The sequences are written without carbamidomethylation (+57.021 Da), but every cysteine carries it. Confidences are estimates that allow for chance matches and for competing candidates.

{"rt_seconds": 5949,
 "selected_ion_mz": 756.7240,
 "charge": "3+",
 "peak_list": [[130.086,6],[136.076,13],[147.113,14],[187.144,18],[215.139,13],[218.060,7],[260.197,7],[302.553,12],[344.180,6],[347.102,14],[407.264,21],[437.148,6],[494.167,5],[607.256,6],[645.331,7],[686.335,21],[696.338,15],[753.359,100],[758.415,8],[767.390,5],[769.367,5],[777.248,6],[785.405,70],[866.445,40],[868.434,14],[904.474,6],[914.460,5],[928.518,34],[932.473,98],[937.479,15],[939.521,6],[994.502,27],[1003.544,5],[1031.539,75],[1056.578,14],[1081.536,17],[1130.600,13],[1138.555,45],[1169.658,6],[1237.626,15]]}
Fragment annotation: 130.086 -> y1-NH3, 147.113 -> y1, 218.060 -> GC internal, 260.197 -> y2, 347.102 -> GCE internal, 407.264 -> y3, 437.148 -> CEF internal, 494.167 -> GCEF internal, 686.335 -> b6, 696.338 -> y5, 753.359 -> y6, 767.390 -> b7-H2O, 785.405 -> b7, 866.445 -> y7, 904.474 -> a8, 914.460 -> b8-H2O, 932.473 -> b8, 937.479 -> y8, 994.502 -> y9, 1003.544 -> a9, 1031.539 -> b9, 1081.536 -> y10, 1130.600 -> b10, 1138.555 -> y11, 1237.626 -> y12
Best match: KLEDAEVFVVGSGALGCEFLK
Probability correct: 0.99
Other possibilities: none
PTMs: only the fixed ones; Molecular formula: C102H162N24O32S; Precursor mass error: -0.3 ppm; Matched intensity: 80%; Bonds covered: 14 of 20; Source protein: E1 ubiquitin-activating enzyme (KK1_042534, A0A151R178); Position in protein: 479-499; Protein's organism: Cajanus cajan; Measured neutral mass: 2267.150 Da

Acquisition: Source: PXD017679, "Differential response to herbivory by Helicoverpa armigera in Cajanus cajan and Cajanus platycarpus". Taxon: Cajanus cajan. Sample details: material: leaf. enzyme=trypsin. The mass spectrometer was Q Exactive HF.